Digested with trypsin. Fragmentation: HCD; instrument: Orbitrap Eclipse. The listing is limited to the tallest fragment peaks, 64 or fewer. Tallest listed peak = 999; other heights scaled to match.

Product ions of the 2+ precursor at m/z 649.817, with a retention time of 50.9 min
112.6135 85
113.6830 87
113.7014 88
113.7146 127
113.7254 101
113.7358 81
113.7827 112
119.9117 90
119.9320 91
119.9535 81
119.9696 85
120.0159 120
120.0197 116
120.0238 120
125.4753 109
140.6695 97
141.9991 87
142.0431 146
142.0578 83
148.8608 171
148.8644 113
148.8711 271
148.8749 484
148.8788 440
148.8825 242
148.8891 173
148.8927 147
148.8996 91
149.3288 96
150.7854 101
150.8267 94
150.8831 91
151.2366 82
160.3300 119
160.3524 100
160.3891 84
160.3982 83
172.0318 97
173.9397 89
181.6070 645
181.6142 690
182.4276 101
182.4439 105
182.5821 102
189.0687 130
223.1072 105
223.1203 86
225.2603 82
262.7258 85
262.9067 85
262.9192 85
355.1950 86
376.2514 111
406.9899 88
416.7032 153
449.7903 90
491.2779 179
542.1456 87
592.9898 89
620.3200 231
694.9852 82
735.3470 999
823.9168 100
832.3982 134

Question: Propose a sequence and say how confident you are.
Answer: [TMTpro]-ADEDPIMGF [almost certain, 99%]

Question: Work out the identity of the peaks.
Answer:
y2: 223.11
b1: 376.25
b2: 491.28
b3: 620.32
b4: 735.35
b5: 832.40

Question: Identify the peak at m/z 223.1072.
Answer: The peak at m/z 223.1072 is the ion y2, which here means the last 2 residues (GF), charge 1+.

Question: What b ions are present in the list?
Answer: b1, b2, b3, b4 and b5.

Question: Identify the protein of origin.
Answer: Nuclear transport factor 2 (NUTF2, P61970), residues 91 to 99.